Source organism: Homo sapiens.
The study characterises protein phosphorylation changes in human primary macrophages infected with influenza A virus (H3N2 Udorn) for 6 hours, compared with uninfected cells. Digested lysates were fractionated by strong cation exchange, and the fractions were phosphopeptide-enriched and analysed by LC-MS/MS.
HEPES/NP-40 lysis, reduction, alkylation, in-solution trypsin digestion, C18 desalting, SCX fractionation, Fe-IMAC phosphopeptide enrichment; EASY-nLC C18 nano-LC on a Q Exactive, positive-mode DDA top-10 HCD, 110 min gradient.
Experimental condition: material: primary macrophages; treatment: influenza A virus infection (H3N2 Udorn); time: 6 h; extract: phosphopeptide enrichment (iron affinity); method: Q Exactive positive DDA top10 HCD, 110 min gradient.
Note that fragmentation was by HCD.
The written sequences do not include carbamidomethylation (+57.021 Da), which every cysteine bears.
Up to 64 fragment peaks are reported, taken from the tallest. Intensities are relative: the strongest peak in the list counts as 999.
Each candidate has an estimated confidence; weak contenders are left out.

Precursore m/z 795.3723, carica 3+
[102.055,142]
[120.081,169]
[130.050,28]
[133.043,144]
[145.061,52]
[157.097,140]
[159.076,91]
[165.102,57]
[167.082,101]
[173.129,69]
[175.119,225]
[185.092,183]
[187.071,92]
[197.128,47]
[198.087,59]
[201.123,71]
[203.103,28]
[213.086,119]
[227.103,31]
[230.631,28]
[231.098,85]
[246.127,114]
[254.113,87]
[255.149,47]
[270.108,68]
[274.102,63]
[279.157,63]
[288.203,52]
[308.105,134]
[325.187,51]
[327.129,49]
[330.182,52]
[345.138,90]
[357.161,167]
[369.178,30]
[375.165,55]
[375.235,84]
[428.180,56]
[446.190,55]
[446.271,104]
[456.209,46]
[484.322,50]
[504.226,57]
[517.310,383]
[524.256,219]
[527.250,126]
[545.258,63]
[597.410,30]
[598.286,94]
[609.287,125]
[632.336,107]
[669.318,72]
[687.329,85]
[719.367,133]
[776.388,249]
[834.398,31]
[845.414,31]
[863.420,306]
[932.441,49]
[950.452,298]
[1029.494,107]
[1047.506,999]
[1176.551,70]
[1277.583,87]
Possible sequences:
  ASGETVAAFCLTEPSSGSDAASIR - 99%
Theoretical neutral mass: 2383.0962 Da | Error: -0.5 ppm | Cleavages seen: 18 of 23 | From protein: Very long-chain specific acyl-CoA dehydrogenase, mitochondrial (ACADVL, P49748) | Residues: 206-229
Annotated peaks:
mz,ion
102.055,immonium E
120.081,immonium F
133.043,immonium C(cam)
145.061,int. SG
157.097,int. PS-CO
159.076,b2
167.082,int. PS-H2O
173.129,int. TV-CO
175.119,y1
185.092,int. PS
187.071,int. GE
198.087,b3-H2O
201.123,int. TV
203.103,int. ET-CO
213.086,int. ET-H2O
227.103,int. EP
231.098,int. ET
274.102,int. SGE
288.203,y2
308.105,int. FC
327.129,b4-H2O
345.138,b4
375.235,y3
428.180,b5-H2O
446.190,b5
446.271,y4
517.310,y5
524.256,y11^2
527.250,b6-H2O
545.258,b6
598.286,b7-H2O
632.336,y6
669.318,b8-H2O
687.329,b8
719.367,y7
776.388,y8
834.398,b9
845.414,y9-H2O
863.420,y9
932.441,y10-H2O
950.452,y10
1029.494,y11-H2O
1047.506,y11
1176.551,y12